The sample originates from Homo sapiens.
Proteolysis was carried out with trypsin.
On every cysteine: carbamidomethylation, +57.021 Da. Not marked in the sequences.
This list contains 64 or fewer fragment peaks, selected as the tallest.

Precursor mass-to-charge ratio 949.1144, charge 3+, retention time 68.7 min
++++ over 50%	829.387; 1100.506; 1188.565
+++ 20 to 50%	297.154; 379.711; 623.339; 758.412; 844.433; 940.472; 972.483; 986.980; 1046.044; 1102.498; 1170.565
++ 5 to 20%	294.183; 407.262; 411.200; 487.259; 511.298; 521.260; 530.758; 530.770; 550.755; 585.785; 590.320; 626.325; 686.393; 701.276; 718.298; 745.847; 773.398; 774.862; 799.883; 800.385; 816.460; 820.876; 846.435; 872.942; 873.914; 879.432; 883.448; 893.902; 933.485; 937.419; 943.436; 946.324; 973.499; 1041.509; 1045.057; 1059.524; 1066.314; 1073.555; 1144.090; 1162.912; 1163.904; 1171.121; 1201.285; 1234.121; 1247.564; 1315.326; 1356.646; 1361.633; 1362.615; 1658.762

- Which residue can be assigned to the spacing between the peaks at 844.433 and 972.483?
  A difference of 128.050 is observed; it matches glutamine (Q), residue mass 128.059.

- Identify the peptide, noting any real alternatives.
  HFLLDFAQSEPAQNFCGPYSELFK [almost certain]

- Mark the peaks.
  294.183 = y2 +FK | 407.262 = y3 +L | 623.339 = y5 +SE | 883.448 = y7 +PY | 940.472 = y8 +G | 1100.506 = y9 +C | 550.755 = y9^2 | 1247.564 = y10 +F | 1361.633 = y11 +N | 829.387 = y14^2 +PAQ | 893.902 = y15^2 +E | 937.419 = y16^2 +S | 511.298 = b4 | 626.325 = b5 +D | 773.398 = b6 +F | 844.433 = b7 +A | 972.483 = b8 +Q | 1059.524 = b9 +S | 1188.565 = b10 +E | 1356.646 = b12 +PA | 799.883 = b14^2 +QN | 820.876 = y14-NH3^2 | 1041.509 = b9-H2O | 521.260 = b9-H2O^2 | 1170.565 = b10-H2O | 585.785 = b10-H2O^2 | 943.436 = precursor-NH3^3 | 297.154 = int. PAQ | 718.298 = int. PAQNFC | 800.385 = b14^2 iso1

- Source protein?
  Zinc finger ZZ-type and EF-hand domain-containing protein 1 (ZZEF1, O43149), residues 1289 to 1312.

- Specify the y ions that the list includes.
  y2, y3, y5, y7, y8, y9, y10, y11, y14, y15 and y16.

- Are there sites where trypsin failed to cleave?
  There are none.

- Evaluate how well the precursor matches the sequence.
  Expected m/z 949.1145; deviation -0.1 ppm.